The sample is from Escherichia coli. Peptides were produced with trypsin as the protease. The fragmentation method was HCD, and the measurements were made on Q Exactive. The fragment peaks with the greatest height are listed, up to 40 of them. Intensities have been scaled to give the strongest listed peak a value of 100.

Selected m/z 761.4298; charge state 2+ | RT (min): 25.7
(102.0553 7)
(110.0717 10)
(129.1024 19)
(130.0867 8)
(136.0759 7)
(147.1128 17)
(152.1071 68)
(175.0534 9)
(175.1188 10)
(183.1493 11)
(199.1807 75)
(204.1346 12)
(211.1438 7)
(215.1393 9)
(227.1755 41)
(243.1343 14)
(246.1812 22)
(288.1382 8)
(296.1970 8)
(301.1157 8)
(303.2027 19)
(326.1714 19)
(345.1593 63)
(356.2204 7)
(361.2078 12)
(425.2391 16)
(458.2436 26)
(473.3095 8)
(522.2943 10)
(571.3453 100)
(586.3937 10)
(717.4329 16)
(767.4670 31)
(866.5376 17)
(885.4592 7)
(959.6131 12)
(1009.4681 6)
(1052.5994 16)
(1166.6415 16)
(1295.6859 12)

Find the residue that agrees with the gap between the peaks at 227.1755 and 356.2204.
The match is glutamate (E): gap 129.0449, residue mass 129.0426.

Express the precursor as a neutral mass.
1520.845 Da, from (m/z − 1.00728) × 2.

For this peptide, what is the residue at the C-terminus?
K, that is, lysine.

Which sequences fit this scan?
ILENGEVK(cr)PLDVK (0.99)

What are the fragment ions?
571.3453 (y_5), 199.1807 (a_2), 227.1755 (b_2), 767.4670 (y_6), 246.1812 (y_2), 326.1714 (int. PLD), 129.1024 (y_1-H2O), 866.5376 (y_7), 147.1128 (y_1), 1166.6415 (y_10), 1052.5994 (y_9), 425.2391 (int. EVK(cr)), 243.1343 (int. LE), 1295.6859 (y_11), 361.2078 (y_3), 183.1493 (int. PL-CO), 522.2943 (int. EVK(cr)P), 215.1393 (int. LE-CO), 296.1970 (int. VK(cr)), 301.1157 (int. ENG), 130.0867 (y_1-NH3), 102.0553 (E immonium), 356.2204 (b_3), 211.1438 (int. PL)

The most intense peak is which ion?
The ion y_5 accounts for m/z 571.3453: the last 5 residues (PLDVK), charge 1+.